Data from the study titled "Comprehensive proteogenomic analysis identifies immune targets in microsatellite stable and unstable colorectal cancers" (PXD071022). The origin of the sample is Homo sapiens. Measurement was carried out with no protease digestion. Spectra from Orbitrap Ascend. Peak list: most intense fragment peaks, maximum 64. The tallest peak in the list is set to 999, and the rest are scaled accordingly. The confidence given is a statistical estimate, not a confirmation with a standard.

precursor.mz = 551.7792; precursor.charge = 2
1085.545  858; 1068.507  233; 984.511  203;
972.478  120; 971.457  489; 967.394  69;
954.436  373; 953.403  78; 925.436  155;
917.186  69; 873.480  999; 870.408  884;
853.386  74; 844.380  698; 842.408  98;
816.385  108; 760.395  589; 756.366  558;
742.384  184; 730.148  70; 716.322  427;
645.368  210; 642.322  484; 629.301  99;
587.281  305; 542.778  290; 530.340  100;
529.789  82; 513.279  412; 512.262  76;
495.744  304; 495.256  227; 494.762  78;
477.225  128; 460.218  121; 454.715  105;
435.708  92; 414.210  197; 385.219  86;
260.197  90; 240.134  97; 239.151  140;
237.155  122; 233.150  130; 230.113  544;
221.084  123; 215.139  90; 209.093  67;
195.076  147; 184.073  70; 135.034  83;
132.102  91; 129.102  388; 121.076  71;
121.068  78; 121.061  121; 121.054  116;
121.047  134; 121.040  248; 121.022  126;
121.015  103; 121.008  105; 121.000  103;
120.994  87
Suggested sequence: RQEVENNTL
How sure: 0.99
Runners-up: nothing close
Modifications: none
Calculated monoisotopic mass: 1101.5415 Da
From protein: Lariat debranching enzyme (DBR1, Q9UK59)
Protein's organism: Homo sapiens
Precursor neutral mass: 1101.544 Da
Fragment assignments: {"132.102": "y1+", "215.139": "y2-H2O+", "233.150": "y2+", "414.210": "b3+", "435.708": "b7++", "477.225": "b8-H2O++", "513.279": "b4+", "542.778": "p-H2O++", "642.322": "b5+", "756.366": "b6+", "842.408": "a7+", "853.386": "b7-NH3+", "870.408": "b7+", "954.436": "b8-NH3+", "971.457": "b8+"}
Probable second peptide in the scan: RLDSDEQKI (2+, m/z 552.29): y2+ 260.197, b3+ 385.219, b5+ 587.281, b6+ 716.322, b7+ 844.380, b8+ 972.478